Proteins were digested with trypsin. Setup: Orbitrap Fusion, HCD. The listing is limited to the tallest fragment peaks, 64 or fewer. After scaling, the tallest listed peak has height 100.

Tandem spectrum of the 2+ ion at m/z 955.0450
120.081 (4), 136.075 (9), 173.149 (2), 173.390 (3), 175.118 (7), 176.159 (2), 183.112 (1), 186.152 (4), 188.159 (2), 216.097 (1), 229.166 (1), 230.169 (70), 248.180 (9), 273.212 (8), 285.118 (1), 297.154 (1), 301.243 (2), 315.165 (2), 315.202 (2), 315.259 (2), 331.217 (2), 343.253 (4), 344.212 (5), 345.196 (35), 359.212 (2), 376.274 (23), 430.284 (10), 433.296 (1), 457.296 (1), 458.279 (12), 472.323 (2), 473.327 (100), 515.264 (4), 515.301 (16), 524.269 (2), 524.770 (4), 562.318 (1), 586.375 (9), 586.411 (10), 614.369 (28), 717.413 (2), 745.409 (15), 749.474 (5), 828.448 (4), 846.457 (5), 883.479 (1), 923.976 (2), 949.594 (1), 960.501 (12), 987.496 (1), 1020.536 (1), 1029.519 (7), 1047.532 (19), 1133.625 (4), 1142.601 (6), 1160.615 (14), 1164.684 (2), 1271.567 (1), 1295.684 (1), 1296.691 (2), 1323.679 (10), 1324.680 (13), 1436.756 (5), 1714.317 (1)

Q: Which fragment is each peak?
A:
  376.27 y1 +K(+229.16)
  473.33 y2 +P
  586.41 y3 +I
  749.47 y4 +Y
  949.59 y6 +SI
  1164.68 y8 +TN
  345.20 b1 +(+229.16)-D
  458.28 b2 +I
  515.30 b3 +G
  614.37 b4 +V
  745.41 b5 +M
  846.46 b6 +T
  960.50 b7 +N
  1047.53 b8 +S
  1160.62 b9 +I
  1323.68 b10 +Y
  1436.76 b11 +I
  828.45 b6-H2O
  1029.52 b8-H2O
  1142.60 b9-H2O
  430.28 a2
  586.38 a4
  717.41 a5
  1295.68 a10
  216.10 TN internal
  297.15 NSI-H2O internal
  315.17 NSI internal
  136.08 imm. Y
  230.17 tag ion
  1296.69 a10 isotope
  1324.68 b10 isotope

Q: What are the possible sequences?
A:
- (+229.16)-DIGVMTNSIYIPK(+229.16): confident, 99%